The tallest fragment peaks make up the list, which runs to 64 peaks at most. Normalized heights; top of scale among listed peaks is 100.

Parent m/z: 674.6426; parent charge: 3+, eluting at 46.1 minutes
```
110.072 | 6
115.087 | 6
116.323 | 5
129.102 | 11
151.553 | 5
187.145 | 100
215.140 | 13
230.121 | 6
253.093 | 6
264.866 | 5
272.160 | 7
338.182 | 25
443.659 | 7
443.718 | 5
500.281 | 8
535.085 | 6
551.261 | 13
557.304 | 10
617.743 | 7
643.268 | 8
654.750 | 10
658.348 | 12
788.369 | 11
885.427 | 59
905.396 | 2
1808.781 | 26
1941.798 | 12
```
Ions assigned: 500.28 (y4+); 557.30 (y5+); 788.37 (y7+); 885.43 (y8+); 215.14 (b2+); 272.16 (b3+); 129.10 (y1-H2O+); 187.15 (a2+); 253.09 (int HD); 110.07 (immonium H)
Putative peptide: TLGIQHDPDC(+57.02)PC(+57.02)AGPQQK
Estimated probability: 90%
Mods: carbamidomethylation on C10 and carbamidomethylation on C12; Molecular formula: C83H132N26O29S2; Precursor error: -1.7 ppm; Backbone bonds with an ion: 6 of 17; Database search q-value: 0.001; Precursor neutral mass: 2020.906 Da

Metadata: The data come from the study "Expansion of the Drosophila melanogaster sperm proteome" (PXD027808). In terms of species, the sample is from Drosophila melanogaster. Proteomic analysis of sperm isolated from seminal vesicles of Drosophila melanogaster males to expand the sperm proteome. Sperm came from 7-day-old virgin and mated males, about 300 males pooled per replicate, with two biological replicates per condition planned. Sample conditions: strain: w1118; material: sperm from seminal vesicles; time: 7 days old; medium: cornmeal medium. Proteins were proteolysed with trypsin. Instrument = Q Exactive.